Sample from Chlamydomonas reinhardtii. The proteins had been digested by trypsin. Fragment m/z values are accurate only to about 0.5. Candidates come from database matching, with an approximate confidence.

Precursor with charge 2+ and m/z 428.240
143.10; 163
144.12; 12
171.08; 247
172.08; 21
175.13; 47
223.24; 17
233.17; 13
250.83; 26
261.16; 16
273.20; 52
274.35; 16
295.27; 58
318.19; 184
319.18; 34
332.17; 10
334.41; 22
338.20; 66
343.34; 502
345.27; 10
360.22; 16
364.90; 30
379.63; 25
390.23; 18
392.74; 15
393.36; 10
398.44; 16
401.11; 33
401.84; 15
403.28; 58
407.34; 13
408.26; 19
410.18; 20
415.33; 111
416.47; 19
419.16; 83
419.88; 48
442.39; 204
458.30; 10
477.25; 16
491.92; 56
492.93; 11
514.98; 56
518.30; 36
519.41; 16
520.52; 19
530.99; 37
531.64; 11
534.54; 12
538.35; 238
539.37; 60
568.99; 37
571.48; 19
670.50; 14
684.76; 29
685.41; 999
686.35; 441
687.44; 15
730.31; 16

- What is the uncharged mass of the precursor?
  That works out to 854.465 Da: (m/z − 1.00728) × 2.

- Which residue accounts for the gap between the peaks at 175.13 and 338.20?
  The step is 163.07; tyrosine (Y) has residue mass 163.06 and matches it.

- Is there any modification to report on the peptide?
  No, none.

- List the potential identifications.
  1) AVFLSYR - 95%

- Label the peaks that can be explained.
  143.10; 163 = a2
144.12; 12 = unassigned
171.08; 247 = b2
172.08; 21 = unassigned
175.13; 47 = y1
223.24; 17 = unassigned
233.17; 13 = unassigned
250.83; 26 = unassigned
261.16; 16 = unassigned
273.20; 52 = unassigned
274.35; 16 = unassigned
295.27; 58 = unassigned
318.19; 184 = b3
319.18; 34 = unassigned
332.17; 10 = unassigned
334.41; 22 = unassigned
338.20; 66 = y2
343.34; 502 = y5^2+
345.27; 10 = unassigned
360.22; 16 = unassigned
364.90; 30 = unassigned
379.63; 25 = unassigned
390.23; 18 = unassigned
392.74; 15 = unassigned
393.36; 10 = unassigned
398.44; 16 = unassigned
401.11; 33 = unassigned
401.84; 15 = unassigned
403.28; 58 = a4
407.34; 13 = unassigned
408.26; 19 = unassigned
410.18; 20 = unassigned
415.33; 111 = unassigned
416.47; 19 = unassigned
419.16; 83 = prec-H2O^2+
419.88; 48 = unassigned
442.39; 204 = unassigned
458.30; 10 = unassigned
477.25; 16 = unassigned
491.92; 56 = unassigned
492.93; 11 = unassigned
514.98; 56 = unassigned
518.30; 36 = b5
519.41; 16 = b5 13C
520.52; 19 = unassigned
530.99; 37 = unassigned
531.64; 11 = unassigned
534.54; 12 = unassigned
538.35; 238 = y4
539.37; 60 = y4 13C
568.99; 37 = unassigned
571.48; 19 = unassigned
670.50; 14 = unassigned
684.76; 29 = unassigned
685.41; 999 = y5
686.35; 441 = y5 13C
687.44; 15 = unassigned
730.31; 16 = unassigned

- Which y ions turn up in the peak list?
  y1, y2, y4 and y5.

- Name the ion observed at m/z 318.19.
  At m/z 318.19 the ion is b3, which denotes the first 3 residues (AVF), charge 1+.

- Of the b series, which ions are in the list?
  b2, b3 and b5.